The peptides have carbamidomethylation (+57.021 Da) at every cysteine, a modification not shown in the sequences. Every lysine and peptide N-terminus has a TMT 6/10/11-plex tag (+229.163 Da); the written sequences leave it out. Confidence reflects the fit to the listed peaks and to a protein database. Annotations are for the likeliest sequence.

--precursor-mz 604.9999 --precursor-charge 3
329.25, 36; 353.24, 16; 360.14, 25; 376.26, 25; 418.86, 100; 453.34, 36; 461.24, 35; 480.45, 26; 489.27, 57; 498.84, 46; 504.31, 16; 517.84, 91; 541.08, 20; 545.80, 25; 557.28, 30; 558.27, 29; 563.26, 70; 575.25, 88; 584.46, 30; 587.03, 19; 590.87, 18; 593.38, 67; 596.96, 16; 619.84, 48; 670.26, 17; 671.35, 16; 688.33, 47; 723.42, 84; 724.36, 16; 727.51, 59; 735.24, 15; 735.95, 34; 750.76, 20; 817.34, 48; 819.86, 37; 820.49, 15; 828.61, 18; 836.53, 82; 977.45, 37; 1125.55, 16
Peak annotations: 360.14 is y3 | 461.24 is y4 | 575.25 is y5 | 688.33 is y6 | 817.34 is y7 | 977.45 is y8 | 489.27 is y8^2 | 545.80 is y9^2 | 329.25 is b1 | 723.42 is b5 | 836.53 is b6 | 498.84 is b7^2 | 1125.55 is b8 | 563.26 is b8^2 | 619.84 is b9^2 | 727.51 is b11^2 | 819.86 is b13^2 | 670.26 is y6-18 | 480.45 is y8-18^2 | 724.36 is b5 isotope
Top hit: VPPSLLCEINTNAR
ID confidence: 99%
Runners-up: none in contention
Molecular formula: C75[13C]4H134N21[15N]O24S; Monoisotopic mass: 1811.9767 Da; Precursor mass error: +0.7 ppm; Matched intensity: 59%; Bonds covered: 9 of 13; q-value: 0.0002; Protein's organism: Homo sapiens; Precursor neutral mass: 1811.978 Da; Stretches of unproven order: P2-L5, N12-A13

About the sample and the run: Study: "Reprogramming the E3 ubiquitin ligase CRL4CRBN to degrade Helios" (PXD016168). Taxonomy: Homo sapiens. The sample: run type: fraction series; strain: Jurkat; material: cells; health: T-cell acute lymphoblastic leukemia cell line; time: 4 hours; tmt channels: vehicle (DMSO) x3, ALV1 1 µM, ALV2 1 µM; fraction: 4. Proteolytic enzyme: trypsin. Measured on Orbitrap Fusion Lumos (CID). Fragment m/z values are accurate only to about 0.5.